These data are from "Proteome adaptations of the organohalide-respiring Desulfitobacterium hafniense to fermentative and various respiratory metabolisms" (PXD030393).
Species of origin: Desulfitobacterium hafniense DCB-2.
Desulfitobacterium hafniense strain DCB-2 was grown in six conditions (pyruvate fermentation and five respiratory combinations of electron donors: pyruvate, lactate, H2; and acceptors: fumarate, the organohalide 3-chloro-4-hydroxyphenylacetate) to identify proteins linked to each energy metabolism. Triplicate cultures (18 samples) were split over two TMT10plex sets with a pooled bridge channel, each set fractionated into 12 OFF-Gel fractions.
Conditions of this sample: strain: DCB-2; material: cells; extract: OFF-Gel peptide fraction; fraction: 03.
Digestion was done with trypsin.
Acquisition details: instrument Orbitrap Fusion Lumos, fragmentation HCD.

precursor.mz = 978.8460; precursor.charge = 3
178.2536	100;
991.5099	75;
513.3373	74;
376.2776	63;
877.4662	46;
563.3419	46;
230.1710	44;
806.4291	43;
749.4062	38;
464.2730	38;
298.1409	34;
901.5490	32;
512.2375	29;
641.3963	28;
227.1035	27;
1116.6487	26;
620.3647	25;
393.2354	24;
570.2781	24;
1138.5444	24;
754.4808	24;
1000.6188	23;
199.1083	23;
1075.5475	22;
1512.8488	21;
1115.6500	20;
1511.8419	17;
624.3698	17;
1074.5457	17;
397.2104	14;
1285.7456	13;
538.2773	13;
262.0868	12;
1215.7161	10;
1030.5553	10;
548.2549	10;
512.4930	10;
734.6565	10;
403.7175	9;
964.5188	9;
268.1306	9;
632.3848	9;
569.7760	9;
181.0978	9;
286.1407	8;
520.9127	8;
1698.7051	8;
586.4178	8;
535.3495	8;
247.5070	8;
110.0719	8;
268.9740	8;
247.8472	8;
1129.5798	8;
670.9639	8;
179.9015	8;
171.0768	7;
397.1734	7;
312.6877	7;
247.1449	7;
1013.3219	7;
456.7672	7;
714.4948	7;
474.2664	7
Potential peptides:
1. (tmt)-YAVGEGANM(ox)PSTPEAVDVFLQHK(tmt)	high
Modified residues: a TMT 6/10/11-plex tag on the N-terminus, oxidation on M9 and a TMT 6/10/11-plex tag on K23
Molecular formula: C125[13C]8H206N30[15N]2O40S
Calculated monoisotopic mass: 2933.4999 Da
Specificity: one end was not made by the enzyme
Order not shown by the fragments: P10-T12, P13-E14, A15-V16
Peak labels: 110.07 -> immonium H, 181.10 -> int(TP-H2O), 199.11 -> int(TP), 227.10 -> int(PE), 230.17 -> whole tag, 247.14 -> int(VF), 262.09 -> int(NM(ox)), 268.13 -> int(VGE-H2O), 286.14 -> int(VGE), 298.14 -> int(PEA), 312.69 -> y3-NH3++, 376.28 -> y1, 393.24 -> b1, 397.21 -> int(PEAV), 464.27 -> b2, 512.24 -> int(PSTPE), 513.34 -> y2, 535.35 -> a3, 563.34 -> b3, 620.36 -> b4, 624.37 -> y3-NH3, 641.40 -> y3, 749.41 -> b5, 754.48 -> y4, 806.43 -> b6, 877.47 -> b7, 901.55 -> y5, 991.51 -> b8, 1000.62 -> y6, 1074.55 -> b9-CH4SO, 1075.55 -> b9-CH4SO M+1, 1115.65 -> y7, 1116.65 -> y7 M+1, 1138.54 -> b9, 1285.75 -> y9, 1511.84 -> y11, 1512.85 -> y11 M+1